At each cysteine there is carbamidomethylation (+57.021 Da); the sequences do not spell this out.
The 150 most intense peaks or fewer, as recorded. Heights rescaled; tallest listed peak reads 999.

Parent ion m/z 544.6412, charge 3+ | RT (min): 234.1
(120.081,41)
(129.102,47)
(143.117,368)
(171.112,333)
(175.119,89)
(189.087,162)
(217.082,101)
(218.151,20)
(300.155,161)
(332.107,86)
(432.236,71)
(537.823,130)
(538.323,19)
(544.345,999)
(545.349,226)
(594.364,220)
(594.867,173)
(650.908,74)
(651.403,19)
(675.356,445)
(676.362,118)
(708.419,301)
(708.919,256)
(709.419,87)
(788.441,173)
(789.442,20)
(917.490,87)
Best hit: SEDILILADRFLAR
Match confidence: good
Precursor mass error: -1.5 ppm
Cleavages seen: 5 of 13
Source protein: Alginate biosynthesis transcriptional regulatory protein AlgB (algB, Q88RJ6)
Position in protein: 322-335
Neutral mass: 1630.902 Da
Order not fixed by the main ion series: S1-E2, I6-A13
Peaks accounted for:
| m/z | ion |
|---|---|
| 120.08 | immonium F |
| 175.12 | y1 |
| 189.09 | a2 |
| 217.08 | b2 |
| 300.16 | internal LAD |
| 332.11 | b3 |
| 537.82 | y9(2+) |
| 538.32 | y9(2+) iso1 |
| 594.36 | y10(2+) |
| 594.87 | y10(2+) iso1 |
| 650.91 | y11(2+) |
| 708.42 | y12(2+) |
| 708.92 | y12(2+) iso1 |
| 709.42 | y12(2+) iso2 |

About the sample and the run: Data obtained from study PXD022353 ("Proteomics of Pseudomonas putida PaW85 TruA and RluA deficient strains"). The biological source of the sample is Pseudomonas putida KT2440. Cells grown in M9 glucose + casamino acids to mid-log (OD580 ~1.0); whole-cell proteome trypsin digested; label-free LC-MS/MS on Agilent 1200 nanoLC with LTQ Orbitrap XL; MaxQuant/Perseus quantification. Recorded for this sample: strain: PaW85 (KT2440 isogenic); material: whole cells; genotype: wild type; medium: M9 glucose + casamino acids; time: mid-log phase. The protease here was trypsin. Measurements were performed with LTQ Orbitrap XL as the instrument.